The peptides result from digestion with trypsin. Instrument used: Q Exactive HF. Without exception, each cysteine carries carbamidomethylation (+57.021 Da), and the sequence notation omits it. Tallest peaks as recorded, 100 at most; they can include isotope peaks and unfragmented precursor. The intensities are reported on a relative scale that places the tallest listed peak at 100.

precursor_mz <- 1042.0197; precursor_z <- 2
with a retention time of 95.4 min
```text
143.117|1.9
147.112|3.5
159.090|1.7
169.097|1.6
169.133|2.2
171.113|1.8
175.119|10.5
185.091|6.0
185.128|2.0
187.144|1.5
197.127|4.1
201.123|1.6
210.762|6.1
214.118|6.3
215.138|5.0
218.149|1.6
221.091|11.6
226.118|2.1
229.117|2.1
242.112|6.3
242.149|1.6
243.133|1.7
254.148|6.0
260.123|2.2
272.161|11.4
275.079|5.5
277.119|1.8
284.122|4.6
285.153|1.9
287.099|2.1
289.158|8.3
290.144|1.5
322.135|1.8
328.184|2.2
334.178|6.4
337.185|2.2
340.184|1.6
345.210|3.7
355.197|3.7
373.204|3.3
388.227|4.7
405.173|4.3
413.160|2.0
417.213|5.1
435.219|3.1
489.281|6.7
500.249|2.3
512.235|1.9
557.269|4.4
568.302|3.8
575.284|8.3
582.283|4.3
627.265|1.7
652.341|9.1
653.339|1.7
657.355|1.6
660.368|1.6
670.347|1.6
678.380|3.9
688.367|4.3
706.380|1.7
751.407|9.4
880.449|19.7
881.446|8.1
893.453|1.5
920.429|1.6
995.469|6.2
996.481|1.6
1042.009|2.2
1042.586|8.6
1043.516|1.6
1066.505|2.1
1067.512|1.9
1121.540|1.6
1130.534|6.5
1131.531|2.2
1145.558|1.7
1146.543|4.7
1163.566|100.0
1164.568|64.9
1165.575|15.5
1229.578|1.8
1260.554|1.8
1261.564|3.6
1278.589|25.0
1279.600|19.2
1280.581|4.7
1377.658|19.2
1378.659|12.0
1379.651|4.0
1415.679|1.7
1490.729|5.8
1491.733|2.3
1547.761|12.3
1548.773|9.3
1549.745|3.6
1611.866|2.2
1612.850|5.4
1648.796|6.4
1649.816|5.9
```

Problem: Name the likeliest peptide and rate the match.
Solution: YGLTTGLVDPADEVYTVNR (0.99)

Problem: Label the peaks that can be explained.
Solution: int GL-28 143.117 | int PA 169.097 | int GL 171.113 | y1 175.119 | int LT-28 187.144 | int LT-18 197.127 | int TV 201.123 | int VN 214.118 | int LT 215.138 | b2 221.091 | int EV 229.117 | int TTG-18 242.112 | int GLT-18 254.148 | int TTG 260.123 | int GLT 272.161 | int DPA 284.122 | y2 289.158 | int LVD 328.184 | b3 334.178 | int GLTT 373.204 | y3 388.227 | b4-18 417.213 | b4 435.219 | y4 489.281 | int PADEV 512.235 | b6-18 575.284 | y10^2+ 582.283 | y5 652.341 | y5 isotope 653.339 | a7 678.380 | b7-18 688.367 | b7 706.380 | y6 751.407 | y7 880.449 | y7 isotope 881.446 | y8 995.469 | y8 isotope 996.481 | precursor^2+ 1042.009 | y9 1066.505 | y9 isotope 1067.512 | y10-18 1145.558 | y10-17 1146.543 | y10 1163.566 | y10 isotope 1164.568 | y10 2nd isotope 1165.575 | y11-17 1261.564 | y11 1278.589 | y11 isotope 1279.600 | y12 1377.658 | y12 isotope 1378.659 | y12 2nd isotope 1379.651 | y13 1490.729 | y13 isotope 1491.733 | y14 1547.761 | y14 isotope 1548.773 | y15 1648.796

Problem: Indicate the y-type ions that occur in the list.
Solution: y1, y2, y3, y4, y5, y6, y7, y8, y9, y10, y11, y12, y13, y14 and y15.